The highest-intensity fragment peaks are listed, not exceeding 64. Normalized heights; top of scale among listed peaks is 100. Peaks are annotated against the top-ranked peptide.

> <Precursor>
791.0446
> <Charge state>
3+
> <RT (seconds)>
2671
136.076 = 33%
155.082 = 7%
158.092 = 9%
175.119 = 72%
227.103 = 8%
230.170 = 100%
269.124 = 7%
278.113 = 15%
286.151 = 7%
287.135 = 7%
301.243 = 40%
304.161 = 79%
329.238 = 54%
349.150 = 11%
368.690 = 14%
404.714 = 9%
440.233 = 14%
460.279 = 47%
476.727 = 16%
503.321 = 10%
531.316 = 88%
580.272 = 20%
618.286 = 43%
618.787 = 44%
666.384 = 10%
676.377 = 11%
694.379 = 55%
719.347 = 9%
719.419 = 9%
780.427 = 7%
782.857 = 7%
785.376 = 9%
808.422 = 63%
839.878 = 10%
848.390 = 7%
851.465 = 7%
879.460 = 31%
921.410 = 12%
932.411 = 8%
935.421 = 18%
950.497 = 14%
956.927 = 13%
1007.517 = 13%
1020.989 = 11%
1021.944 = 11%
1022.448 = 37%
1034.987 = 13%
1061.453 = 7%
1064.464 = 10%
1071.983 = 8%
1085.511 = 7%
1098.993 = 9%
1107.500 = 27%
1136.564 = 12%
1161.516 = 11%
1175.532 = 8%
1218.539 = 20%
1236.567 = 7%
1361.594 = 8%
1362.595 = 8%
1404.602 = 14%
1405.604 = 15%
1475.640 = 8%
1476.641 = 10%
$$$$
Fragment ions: 136.076 imm Y; 155.082 GP internal; 158.092 y(1)-NH3; 175.119 y(1); 227.103 PE internal; 230.170 whole tag; 278.113 YN internal; 286.151 y(2)-H2O; 287.135 y(2)-NH3; 301.243 a(1); 304.161 y(2); 329.238 b(1); 349.150 AYN internal; 368.690 y(5)++; 460.279 b(2); 476.727 y(7)++; 503.321 a(3); 531.316 b(3); 580.272 y(4); 618.286 y(10)++; 618.787 y(10)++ M+1; 666.384 a(4); 694.379 b(4); 719.347 y(5)-NH3; 780.427 a(5); 808.422 b(5); 848.390 y(6)-NH3; 851.465 a(6); 879.460 b(6); 935.421 y(7)-NH3; 950.497 b(7); 1007.517 b(8); 1021.944 y(18)++; 1064.464 y(8)-NH3; 1136.564 b(9); 1161.516 y(9)-NH3; 1218.539 y(10)-NH3; 1404.602 y(12)-NH3; 1405.604 y(12)-NH3 M+1; 1475.640 y(13)-NH3; 1476.641 y(13)-NH3 M+1
Match: [TMT6plex]-VMAYNAAGEGPESERFEER
Confidence in the match: almost certain
Lower-ranked matches: none found
Chemical formula: C98[13C]4H156N27[15N]O35S
Theoretical neutral mass: 2370.1113 Da
Explained intensity: 81%
Bonds covered: 14 of 18
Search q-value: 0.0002
Precursor neutral mass: 2370.112 Da
Residues the ladder does not order: G10-E12, S13-E14, F16-E17

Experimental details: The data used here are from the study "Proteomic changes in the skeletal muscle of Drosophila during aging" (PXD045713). Organism of origin: Drosophila melanogaster. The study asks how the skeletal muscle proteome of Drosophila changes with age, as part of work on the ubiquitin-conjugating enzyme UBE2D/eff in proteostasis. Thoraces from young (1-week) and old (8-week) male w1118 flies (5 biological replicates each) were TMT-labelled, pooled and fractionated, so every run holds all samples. Conditions of this sample: run type: fraction series; strain: w1118; material: thorax (skeletal muscle), male; mixed conditions: age 1 week and 8 weeks; fraction: 10. Cleavage enzyme: trypsin. Note that the data were acquired on Orbitrap Fusion with HCD fragmentation.